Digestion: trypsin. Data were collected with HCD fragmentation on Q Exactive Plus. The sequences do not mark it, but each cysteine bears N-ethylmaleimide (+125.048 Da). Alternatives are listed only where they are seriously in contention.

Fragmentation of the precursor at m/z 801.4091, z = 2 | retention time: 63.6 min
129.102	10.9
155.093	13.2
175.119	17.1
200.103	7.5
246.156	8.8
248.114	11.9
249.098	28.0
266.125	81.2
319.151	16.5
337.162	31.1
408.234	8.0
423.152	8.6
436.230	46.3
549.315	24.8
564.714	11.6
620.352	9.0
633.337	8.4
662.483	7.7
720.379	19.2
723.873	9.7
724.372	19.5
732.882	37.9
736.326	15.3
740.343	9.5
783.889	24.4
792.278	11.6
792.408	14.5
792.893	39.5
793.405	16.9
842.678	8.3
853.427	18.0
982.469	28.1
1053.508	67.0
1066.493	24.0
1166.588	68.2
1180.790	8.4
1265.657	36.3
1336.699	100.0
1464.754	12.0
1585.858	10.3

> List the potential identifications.
HQAVLAEINNHEAR
Match probability: 0.99
Runners-up: none in contention

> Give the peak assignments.
175.12: y1
200.10: internal QA
246.16: y2
248.11: b2-18
249.10: b2-17
266.13: b2
319.15: b3-18
337.16: b3
408.23: a4
436.23: b4
549.32: b5
620.35: b6
633.34: y11^2
723.87: y13-18^2
724.37: y13-17^2
732.88: y13^2
740.34: y6
792.41: precursor-18^2
792.89: precursor-17^2
853.43: y7
982.47: y8
1053.51: y9
1166.59: y10
1265.66: y11
1336.70: y12
1464.75: y13

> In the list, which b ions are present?
b2, b3, b4, b5 and b6.

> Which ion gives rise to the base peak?
Assignment for m/z 1336.699: y12, i.e. the last 12 residues (AVLAEINNHEAR), charge 1+.